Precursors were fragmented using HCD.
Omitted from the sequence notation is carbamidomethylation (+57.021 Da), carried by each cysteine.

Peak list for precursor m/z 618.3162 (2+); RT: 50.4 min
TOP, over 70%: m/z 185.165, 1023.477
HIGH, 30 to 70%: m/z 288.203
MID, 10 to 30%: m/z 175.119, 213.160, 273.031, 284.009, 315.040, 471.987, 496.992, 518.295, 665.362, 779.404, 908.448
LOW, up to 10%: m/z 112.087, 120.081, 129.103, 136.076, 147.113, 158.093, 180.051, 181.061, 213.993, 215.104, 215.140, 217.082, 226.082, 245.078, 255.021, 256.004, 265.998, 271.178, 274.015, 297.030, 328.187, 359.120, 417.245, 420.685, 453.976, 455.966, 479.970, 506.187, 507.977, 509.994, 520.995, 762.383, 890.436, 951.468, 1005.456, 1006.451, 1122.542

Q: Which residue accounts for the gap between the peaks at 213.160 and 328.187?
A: Here the gap is 115.027, a match for aspartate (D) with its residue mass of 115.027.

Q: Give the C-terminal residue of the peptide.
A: Arginine, written R.

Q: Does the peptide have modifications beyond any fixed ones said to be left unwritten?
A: Negative.

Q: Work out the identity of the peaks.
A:
y1 +R	175.119
y2 +L	288.203
y3 +E	417.245
y4 +T	518.295
y5 +F	665.362
y6 +N	779.404
y7 +E	908.448
y8 +D	1023.477
y9 +V	1122.542
b2 +LV	213.160
b3 +D	328.187
y1-NH3	158.093
y2-NH3	271.178
y6-NH3	762.383
y7-H2O	890.436
y8-H2O	1005.456
y8-NH3	1006.451
a2	185.165
int(VD)	215.104
int(DE-CO)	217.082
int(DE)	245.078
int(DEN)	359.120
int(DENF)	506.187
immonium R-NH3	112.087
immonium F	120.081

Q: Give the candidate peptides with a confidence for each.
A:
  LVDENFTELR - confident, 99%

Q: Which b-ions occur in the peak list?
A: b2 and b3.

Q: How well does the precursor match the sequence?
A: From the calculated m/z, 618.3170, an error of -1.2 ppm follows.

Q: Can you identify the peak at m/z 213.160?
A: m/z 213.160 is assigned as b2, that is, the first 2 residues (LV), charge 1+.